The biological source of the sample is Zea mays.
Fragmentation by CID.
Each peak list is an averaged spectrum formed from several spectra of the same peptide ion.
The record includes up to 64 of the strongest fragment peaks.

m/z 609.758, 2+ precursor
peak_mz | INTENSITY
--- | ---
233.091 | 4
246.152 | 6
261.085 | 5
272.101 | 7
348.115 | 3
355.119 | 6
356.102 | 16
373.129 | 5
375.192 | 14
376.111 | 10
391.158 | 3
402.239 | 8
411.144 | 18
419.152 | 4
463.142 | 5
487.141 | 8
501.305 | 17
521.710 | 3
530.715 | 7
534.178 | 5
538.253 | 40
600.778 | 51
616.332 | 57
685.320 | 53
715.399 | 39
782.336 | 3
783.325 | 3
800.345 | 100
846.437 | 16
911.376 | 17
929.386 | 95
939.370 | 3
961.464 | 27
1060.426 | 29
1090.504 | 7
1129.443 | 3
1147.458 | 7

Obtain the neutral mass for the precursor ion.
The m/z less the proton mass (1.00728), all multiplied by 2, is 1217.501 Da.

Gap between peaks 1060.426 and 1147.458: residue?
Observed 87.032, residue mass 87.032, matched to serine (S).

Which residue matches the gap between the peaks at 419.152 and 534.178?
A gap of 115.026 fits aspartate (D), residue mass 115.027.

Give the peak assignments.
246.152 (y(2) +AR); 375.192 (y(3) +E); 538.253 (y(4) +Y); 685.320 (y(5) +F); 800.345 (y(6) +D); 929.386 (y(7) +E); 1060.426 (y(8) +M); 530.715 (y(8)++); 1147.458 (y(9) +S); 419.152 (b(4)); 534.178 (b(5) +D); 782.336 (y(6)-H2O); 783.325 (y(6)-NH3); 911.376 (y(7)-H2O); 521.710 (y(8)-H2O++); 1129.443 (y(9)-H2O); 272.101 (b(3)-H2O); 391.158 (a(4)); 233.091 (int ME-CO); 261.085 (int ME); 348.115 (int SME); 376.111 (int MED); 463.142 (int SMED)

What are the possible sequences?
ASMEDFYEAR
Assignment confidence: near certain, 99%